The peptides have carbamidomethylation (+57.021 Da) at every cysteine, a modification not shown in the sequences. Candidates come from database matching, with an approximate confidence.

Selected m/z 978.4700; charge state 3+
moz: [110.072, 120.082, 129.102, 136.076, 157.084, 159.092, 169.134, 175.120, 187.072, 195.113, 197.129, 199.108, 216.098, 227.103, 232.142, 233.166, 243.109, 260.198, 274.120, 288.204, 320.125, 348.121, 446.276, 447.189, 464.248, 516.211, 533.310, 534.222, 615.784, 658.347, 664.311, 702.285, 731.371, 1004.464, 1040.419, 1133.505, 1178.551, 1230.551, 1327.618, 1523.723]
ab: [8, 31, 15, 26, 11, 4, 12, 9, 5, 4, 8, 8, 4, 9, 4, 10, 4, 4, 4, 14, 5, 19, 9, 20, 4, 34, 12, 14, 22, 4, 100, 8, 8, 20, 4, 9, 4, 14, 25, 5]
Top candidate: LLSQEEGEYFNVPVPPEGSEANEELR as its M+1 isotope (probable)
Monoisotopic mass: 2931.3774 Da; Matched intensity: 63%; Protein: Protein kinase C beta type (PRKCB, P05771); Residues: 277-302; Observed mass: 2932.388 Da (M+1 peak)
Matched peaks: 120.082 [immonium F] | 136.076 [immonium Y] | 169.134 [internal VP-CO] | 175.120 [y1] | 187.072 [internal EG] | 195.113 [internal PP] | 197.129 [internal VP] | 199.108 [internal PE-CO] | 216.098 [internal SQ] | 227.103 [internal PE] | 288.204 [y2] | 615.784 [y11²⁺] | 664.311 [y12²⁺] | 731.371 [y6] | 1004.464 [y9] | 1133.505 [y10] | 1178.551 [b10-H2O] | 1230.551 [y11] | 1327.618 [y12] | 1523.723 [y14]

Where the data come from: Source species: Homo sapiens. Sample details: material: peripheral blood mononuclear cells; treatment: untreated control; extract: cytoplasmic proteins; method: LC-MS/MS, Q Exactive. Cleaved with trypsin. Fragmented using HCD.